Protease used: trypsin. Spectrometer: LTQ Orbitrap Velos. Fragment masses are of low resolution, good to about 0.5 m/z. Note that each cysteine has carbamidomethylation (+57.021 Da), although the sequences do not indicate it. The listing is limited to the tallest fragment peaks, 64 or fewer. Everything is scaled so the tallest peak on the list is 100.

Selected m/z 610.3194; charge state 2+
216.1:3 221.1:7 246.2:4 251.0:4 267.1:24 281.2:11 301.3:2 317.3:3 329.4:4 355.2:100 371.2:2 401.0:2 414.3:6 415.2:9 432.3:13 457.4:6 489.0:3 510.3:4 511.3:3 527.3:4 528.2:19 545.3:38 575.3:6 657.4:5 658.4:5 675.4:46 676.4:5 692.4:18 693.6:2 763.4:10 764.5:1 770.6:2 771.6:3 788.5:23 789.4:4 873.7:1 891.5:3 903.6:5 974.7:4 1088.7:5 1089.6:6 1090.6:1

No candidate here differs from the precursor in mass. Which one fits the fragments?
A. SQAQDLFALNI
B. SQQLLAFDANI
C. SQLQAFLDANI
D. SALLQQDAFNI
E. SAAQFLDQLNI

C, that is, SQLQAFLDANI.

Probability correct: 99%
Ions assigned:
b6 675.4
y5 545.3
b7 788.5
b5 or y5-NH3 528.2
y6 692.4
y4 432.3
y7 763.4
y4-NH3 415.2
y4-H2O 414.3
b4 457.4
b6 M+1 676.4
b8 903.6
b6-NH3 658.4
b6-H2O 657.4
b10 1088.7
b9 974.7
y5-H2O 527.3
y2 246.2
b7 M+1 789.4
b3 329.4
b5-H2O 510.3
b7-NH3 771.6
b2 216.1
y8 891.5
y3 317.3
a3 301.3
y6 M+1 693.6
b7-H2O 770.6
y7 M+1 764.5